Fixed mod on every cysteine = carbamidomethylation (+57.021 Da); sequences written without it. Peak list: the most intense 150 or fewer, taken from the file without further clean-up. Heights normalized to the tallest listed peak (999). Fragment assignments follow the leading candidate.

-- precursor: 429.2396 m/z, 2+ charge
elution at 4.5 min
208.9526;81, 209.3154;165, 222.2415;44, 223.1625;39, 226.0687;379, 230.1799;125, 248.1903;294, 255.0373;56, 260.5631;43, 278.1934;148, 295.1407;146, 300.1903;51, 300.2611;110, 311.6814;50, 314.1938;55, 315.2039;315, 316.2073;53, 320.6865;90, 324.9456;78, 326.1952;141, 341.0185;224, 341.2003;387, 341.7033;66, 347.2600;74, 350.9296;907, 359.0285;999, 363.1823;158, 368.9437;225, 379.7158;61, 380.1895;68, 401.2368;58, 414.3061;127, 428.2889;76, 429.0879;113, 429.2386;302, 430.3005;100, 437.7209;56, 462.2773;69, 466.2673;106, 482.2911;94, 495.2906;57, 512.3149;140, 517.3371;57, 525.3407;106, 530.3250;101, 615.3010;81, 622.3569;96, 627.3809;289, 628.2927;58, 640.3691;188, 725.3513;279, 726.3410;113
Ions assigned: 230.1799: b2 | 248.1903: y2 | 314.1938: y7-H3PO4(2+) | 363.1823: y7(2+) | 429.2386: precursor(2+) | 512.3149: b6-H3PO4 | 530.3250: y6-H3PO4 | 627.3809: y7-H3PO4 | 725.3513: y7
Best match: K[Label:2H(4)]PAGAT[Phospho]PK[Label:2H(4)] - weak, 40% / something unlisted - weak, 60%
Neutral mass: 856.465 Da

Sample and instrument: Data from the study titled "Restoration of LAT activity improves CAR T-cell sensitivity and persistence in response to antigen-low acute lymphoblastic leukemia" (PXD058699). The analysed material came from Homo sapiens. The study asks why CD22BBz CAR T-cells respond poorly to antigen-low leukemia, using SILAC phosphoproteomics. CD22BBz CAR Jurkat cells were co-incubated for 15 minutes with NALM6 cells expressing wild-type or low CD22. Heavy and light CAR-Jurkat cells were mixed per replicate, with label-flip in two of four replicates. Experimental condition: strain: Jurkat (CD22BBz CAR clone) co-incubated with NALM6; material: cells; time: 15 min co-incubation; extract: phosphopeptides (TiO2 and Fe-NTA enrichment); fraction: high pH fraction 5. The protein sample was treated with trypsin for digestion. Fragmentation by HCD; spectra measured on Q Exactive HF-X.